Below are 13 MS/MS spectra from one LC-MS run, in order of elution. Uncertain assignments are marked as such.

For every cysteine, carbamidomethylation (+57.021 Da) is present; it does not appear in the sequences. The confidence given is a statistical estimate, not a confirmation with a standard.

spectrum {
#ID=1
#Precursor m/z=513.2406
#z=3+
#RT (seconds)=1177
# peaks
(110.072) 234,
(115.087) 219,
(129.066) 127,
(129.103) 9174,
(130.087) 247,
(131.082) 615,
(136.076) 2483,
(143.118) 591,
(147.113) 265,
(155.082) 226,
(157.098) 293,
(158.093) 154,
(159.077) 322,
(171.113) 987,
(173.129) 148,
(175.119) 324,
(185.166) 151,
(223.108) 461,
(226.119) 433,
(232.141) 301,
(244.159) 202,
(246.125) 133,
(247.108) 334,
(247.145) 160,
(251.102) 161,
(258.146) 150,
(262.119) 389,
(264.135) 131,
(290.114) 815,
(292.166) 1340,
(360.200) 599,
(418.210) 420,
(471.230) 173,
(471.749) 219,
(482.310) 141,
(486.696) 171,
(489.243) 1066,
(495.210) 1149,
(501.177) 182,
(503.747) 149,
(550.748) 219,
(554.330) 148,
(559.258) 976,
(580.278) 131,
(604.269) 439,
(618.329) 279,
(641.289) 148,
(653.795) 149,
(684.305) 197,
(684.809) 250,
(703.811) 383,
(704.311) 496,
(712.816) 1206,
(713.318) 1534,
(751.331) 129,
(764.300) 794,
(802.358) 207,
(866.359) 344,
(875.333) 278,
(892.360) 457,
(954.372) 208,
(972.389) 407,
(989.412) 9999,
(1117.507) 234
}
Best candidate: IGSYKPQCDEQGR
Certainty: secure
Residues whose order the peaks leave open: none
Fragment annotation: 175.119 [y1+], 232.141 [y2+], 360.200 [y3+], 489.243 [y4+], 604.269 [y5+], 764.300 [y6+], 892.360 [y7+], 989.412 [y8+], 495.210 [y8++], 1117.507 [y9+], 559.258 [y9++], 684.305 [y11++], 712.816 [y12++], 171.113 [b2+], 258.146 [b3+], 653.795 [b11++], 158.093 [y1-NH3+], 471.230 [y4-H2O+], 875.333 [y7-NH3+], 972.389 [y8-NH3+], 486.696 [y8-NH3++], 550.748 [y9-NH3++], 703.811 [y12-H2O++], 143.118 [a2+], 223.108 [int(SY-CO)], 226.119 [int(PQ)], 251.102 [int(SY)], 292.166 [int(YK)], 501.177 [int(PQCD)], 136.076 [imm. Y], 684.809 [y11++ M+1], 704.311 [y12-H2O++ M+1], 713.318 [y12++ M+1]

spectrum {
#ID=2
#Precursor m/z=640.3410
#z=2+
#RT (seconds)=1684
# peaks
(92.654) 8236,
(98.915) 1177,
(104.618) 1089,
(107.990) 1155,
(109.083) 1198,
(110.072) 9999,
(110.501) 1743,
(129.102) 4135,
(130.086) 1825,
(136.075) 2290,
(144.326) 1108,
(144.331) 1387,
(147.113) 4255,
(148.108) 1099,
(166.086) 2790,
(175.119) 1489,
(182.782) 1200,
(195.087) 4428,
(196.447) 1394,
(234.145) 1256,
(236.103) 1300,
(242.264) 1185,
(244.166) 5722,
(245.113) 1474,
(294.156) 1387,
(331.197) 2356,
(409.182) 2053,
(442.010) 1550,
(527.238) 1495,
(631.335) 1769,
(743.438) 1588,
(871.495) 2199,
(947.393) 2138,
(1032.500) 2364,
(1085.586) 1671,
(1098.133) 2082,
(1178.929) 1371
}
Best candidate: HGVDAGPIVASTR
Certainty: probable
Residues whose order the peaks leave open: H1-G2, A5-G6, P7-T12
Fragment annotation: 175.119 [y1+], 743.438 [y7+], 871.495 [y9+], 1085.586 [y11+], 195.087 [b2+], 294.156 [b3+], 409.182 [b4+], 631.335 [p-H2O++], 110.072 [imm. H]

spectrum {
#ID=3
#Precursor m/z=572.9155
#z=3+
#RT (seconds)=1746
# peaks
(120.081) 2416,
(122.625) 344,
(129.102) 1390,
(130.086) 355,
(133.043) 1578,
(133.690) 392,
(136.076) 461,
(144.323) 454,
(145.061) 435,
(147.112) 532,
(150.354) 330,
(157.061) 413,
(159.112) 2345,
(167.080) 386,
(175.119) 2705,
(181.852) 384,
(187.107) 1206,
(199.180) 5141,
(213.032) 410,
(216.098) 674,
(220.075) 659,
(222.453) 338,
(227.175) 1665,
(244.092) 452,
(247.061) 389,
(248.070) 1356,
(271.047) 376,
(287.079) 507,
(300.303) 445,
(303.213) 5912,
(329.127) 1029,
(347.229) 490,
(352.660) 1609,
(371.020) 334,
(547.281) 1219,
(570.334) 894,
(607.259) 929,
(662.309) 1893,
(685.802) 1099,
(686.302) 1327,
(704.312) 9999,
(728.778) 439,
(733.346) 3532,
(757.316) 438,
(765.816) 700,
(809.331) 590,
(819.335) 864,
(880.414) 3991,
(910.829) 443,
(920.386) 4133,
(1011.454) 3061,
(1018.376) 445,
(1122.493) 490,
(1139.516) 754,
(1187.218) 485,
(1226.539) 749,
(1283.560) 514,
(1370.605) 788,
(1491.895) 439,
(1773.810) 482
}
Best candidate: VSCSGSQMFADEDKR
Certainty: secure
Residues whose order the peaks leave open: E12-D13
Fragment annotation: 175.119 [y1+], 303.213 [y2+], 547.281 [y4+], 662.309 [y5+], 733.346 [y6+], 880.414 [y7+], 1011.454 [y8+], 1139.516 [y9+], 1226.539 [y10+], 1283.560 [y11+], 1370.605 [y12+], 685.802 [y12++], 765.816 [y13++], 809.331 [y14++], 187.107 [b2+], 1122.493 [y9-NH3+], 329.127 [b3-H2O+], 159.112 [a2+], 145.061 [int(SG)], 216.098 [int(SQ)], 220.075 [int(SC-CO)], 248.070 [int(SC)], 120.081 [imm. F], 133.043 [imm. C(cam)], 686.302 [y12++ M+1]
Further peaks fit a co-eluting peptide: LITDPCASNR (2+, m/z 573.78): 227.175 [b2+], 607.259 [y5+], 704.312 [y6+], 819.335 [y7+], 920.386 [y8+]

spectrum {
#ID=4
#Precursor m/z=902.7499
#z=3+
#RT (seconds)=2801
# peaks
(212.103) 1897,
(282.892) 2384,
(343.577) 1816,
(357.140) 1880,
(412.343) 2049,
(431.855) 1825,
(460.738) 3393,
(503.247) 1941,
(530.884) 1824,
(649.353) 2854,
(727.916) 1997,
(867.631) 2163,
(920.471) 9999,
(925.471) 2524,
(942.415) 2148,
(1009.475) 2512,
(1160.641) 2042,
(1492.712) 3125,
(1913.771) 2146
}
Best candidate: KTEPDQDQVSSPSGDTNPSSPYELK
Certainty: uncertain
Fragment annotation: 649.353 [y5+], 920.471 [y8+], 460.738 [y8++], 942.415 [b8+], 357.140 [int(PSGD)], 503.247 [int(PYEL)]

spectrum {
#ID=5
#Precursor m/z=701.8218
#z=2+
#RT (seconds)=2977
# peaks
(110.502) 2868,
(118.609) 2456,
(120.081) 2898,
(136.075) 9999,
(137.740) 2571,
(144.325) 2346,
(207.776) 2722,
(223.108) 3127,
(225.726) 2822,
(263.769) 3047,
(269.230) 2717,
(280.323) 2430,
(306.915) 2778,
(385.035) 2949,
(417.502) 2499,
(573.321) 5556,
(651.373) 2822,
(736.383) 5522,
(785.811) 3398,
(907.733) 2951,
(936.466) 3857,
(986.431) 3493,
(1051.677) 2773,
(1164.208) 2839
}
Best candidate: YSSEAEYPDLTK
Certainty: probable
Residues whose order the peaks leave open: Y1-E4, A5-E6, P8-K12
Fragment annotation: 573.321 [y5+], 736.383 [y6+], 936.466 [y8+], 223.108 [a2+], 136.075 [imm. Y]

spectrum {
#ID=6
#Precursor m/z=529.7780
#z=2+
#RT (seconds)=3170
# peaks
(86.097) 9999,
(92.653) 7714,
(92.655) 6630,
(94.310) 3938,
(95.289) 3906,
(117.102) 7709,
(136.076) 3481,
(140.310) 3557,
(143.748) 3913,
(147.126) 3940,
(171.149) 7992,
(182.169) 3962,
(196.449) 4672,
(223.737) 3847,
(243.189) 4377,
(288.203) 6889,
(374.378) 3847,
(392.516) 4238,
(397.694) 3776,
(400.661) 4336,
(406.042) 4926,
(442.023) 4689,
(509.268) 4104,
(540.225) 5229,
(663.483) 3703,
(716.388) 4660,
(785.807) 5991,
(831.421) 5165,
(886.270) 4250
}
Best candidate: VQDALEDLR
Certainty: probable
Residues whose order the peaks leave open: V1-Q2, A4-D7, L8-R9
Fragment annotation: 288.203 [y2+], 716.388 [y6+], 831.421 [y7+], 509.268 [b5-H2O+], 86.097 [imm. L/I]

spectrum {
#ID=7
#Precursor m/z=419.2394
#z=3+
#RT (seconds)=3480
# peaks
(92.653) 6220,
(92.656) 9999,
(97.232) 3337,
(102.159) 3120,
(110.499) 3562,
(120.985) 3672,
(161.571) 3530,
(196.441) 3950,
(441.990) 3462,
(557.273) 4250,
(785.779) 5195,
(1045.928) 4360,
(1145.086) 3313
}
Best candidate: SFSIVIYKNGK
Certainty: uncertain
Fragment annotation: no assignments

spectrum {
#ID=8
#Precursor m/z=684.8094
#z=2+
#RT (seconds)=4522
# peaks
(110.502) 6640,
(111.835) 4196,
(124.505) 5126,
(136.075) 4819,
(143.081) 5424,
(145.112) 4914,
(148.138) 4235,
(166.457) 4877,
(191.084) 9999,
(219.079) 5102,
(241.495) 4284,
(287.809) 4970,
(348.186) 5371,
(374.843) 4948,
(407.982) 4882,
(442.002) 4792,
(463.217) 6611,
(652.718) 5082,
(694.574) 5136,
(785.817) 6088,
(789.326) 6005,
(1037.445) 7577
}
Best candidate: SMINLMDTDGSGK
Certainty: probable
Residues whose order the peaks leave open: S1-M2, N4-T8, G10-K13
Fragment annotation: 348.186 [y4+], 463.217 [y5+], 1037.445 [y10+], 219.079 [b2+], 191.084 [a2+]

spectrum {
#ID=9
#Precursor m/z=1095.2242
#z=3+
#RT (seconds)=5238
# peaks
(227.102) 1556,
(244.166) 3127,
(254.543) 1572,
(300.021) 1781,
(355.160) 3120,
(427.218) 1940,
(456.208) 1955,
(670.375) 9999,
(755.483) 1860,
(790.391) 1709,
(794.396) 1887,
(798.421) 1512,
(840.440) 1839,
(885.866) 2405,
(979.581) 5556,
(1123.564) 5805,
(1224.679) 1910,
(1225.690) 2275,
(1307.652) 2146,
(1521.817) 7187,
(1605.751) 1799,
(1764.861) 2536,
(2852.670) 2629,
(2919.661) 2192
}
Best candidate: ESIKPTPSPADPSPEQTPAETGSPVIPDLTPK
Certainty: probable
Residues whose order the peaks leave open: E1-S8, P9-D11, P12-S13, P14-T17, P18-E20, T21-S23, P24-I26, P27-T30, P31-K32
Fragment annotation: 244.166 [y2+], 670.375 [y6+], 979.581 [y9+], 1224.679 [y12+], 1521.817 [y15+], 840.440 [b8+], 1123.564 [b11+], 1307.652 [b13+], 227.102 [int(PE)], 355.160 [int(PEQ)], 427.218 [int(PDLT)], 456.208 [int(PEQT)], 1225.690 [y12+ M+1]

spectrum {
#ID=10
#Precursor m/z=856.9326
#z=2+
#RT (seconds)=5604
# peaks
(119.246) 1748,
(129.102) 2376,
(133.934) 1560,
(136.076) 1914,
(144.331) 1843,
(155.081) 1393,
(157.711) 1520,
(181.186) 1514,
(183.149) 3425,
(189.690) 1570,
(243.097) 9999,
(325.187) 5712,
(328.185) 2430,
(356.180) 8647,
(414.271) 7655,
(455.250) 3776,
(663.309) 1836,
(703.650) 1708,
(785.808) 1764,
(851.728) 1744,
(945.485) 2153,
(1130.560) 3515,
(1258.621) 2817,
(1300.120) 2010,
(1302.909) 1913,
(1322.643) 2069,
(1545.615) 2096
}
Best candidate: (ac)-AELVQGQASMNQPGLK
Certainty: probable
Residues whose order the peaks leave open: A1-E2, G6-Q7, A8-Q12, P13-K16
Fragment annotation: 414.271 [y4+], 945.485 [y9+], 1130.560 [y11+], 1258.621 [y12+], 243.097 [b2+], 356.180 [b3+], 455.250 [b4+], 129.102 [y1-H2O+], 328.185 [a3+], 155.081 [int(PG)]

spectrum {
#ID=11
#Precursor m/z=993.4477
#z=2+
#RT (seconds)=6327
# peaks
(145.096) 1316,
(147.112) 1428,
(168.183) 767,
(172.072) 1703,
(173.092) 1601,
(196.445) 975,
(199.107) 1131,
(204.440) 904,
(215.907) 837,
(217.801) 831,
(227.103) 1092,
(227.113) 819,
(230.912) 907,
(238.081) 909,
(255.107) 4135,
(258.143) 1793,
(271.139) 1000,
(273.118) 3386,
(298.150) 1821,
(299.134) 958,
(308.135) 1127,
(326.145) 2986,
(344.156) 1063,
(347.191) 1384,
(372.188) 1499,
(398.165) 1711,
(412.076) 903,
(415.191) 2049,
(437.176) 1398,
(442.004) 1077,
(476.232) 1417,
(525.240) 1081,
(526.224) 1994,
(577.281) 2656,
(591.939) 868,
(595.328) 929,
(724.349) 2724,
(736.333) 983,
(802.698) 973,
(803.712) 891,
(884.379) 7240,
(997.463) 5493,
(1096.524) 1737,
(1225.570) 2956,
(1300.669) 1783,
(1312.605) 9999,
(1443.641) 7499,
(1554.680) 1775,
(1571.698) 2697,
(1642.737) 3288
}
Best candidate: GNTAAQMSEVLCFTEAEK
Certainty: secure
Residues whose order the peaks leave open: G1-N2, A16-E17
Fragment annotation: 147.112 [y1+], 347.191 [y3+], 476.232 [y4+], 577.281 [y5+], 724.349 [y6+], 884.379 [y7+], 997.463 [y8+], 1096.524 [y9+], 1225.570 [y10+], 1312.605 [y11+], 1443.641 [y12+], 1571.698 [y13+], 1642.737 [y14+], 172.072 [b2+], 273.118 [b3+], 344.156 [b4+], 415.191 [b5+], 258.143 [y2-H2O+], 1554.680 [y13-NH3+], 255.107 [b3-H2O+], 326.145 [b4-H2O+], 398.165 [b5-NH3+], 525.240 [b6-H2O+], 526.224 [b6-NH3+], 145.096 [int(TA-CO)], 173.092 [int(TA)], 271.139 [int(AAQ)], 372.188 [int(TAAQ)]

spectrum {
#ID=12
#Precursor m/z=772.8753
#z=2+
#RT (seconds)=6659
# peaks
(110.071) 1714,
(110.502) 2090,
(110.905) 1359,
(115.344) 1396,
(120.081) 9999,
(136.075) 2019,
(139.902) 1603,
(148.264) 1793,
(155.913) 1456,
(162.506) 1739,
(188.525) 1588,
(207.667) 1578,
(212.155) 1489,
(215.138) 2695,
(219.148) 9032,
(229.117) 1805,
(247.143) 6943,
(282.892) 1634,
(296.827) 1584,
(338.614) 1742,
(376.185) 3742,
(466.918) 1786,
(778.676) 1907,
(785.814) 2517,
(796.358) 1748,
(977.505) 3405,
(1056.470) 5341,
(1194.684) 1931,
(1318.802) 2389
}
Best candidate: FVELPYQYGWDK
Certainty: probable
Residues whose order the peaks leave open: F1-V2, P5-Y6, Q7-K12
Fragment annotation: 796.358 [y6+], 1056.470 [y8+], 247.143 [b2+], 376.185 [b3+], 219.148 [a2+], 229.117 [int(VE)], 120.081 [imm. F], 136.075 [imm. Y]

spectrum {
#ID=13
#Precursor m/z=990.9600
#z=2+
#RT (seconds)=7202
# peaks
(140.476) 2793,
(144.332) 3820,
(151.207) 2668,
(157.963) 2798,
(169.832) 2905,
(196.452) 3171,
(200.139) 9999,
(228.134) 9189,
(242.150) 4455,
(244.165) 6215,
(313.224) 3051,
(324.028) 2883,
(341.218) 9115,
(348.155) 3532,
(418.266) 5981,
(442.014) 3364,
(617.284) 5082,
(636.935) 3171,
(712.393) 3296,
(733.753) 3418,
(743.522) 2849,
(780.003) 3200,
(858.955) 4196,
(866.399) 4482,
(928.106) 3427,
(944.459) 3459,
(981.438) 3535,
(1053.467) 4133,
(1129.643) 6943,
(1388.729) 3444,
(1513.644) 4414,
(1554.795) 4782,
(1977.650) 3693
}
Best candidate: NLLQGELCGFMTGSNDPK
Certainty: probable
Residues whose order the peaks leave open: N1-L2, Q4-C8, G9-T12, G13-D16, P17-K18
Fragment annotation: 244.165 [y2+], 617.284 [y6+], 1053.467 [y10+], 228.134 [b2+], 341.218 [b3+], 200.139 [a2+], 313.224 [a3+]

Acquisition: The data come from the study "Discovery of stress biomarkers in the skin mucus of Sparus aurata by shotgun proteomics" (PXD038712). The origin of the sample is Sparus aurata. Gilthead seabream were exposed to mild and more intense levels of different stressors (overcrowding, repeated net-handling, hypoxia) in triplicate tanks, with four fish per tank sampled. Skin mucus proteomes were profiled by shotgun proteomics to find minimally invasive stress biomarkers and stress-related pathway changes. Recorded for this sample: material: skin mucus; treatment: hypoxia. Proteolysis was carried out with trypsin. The experiment used Q Exactive as its mass spectrometer.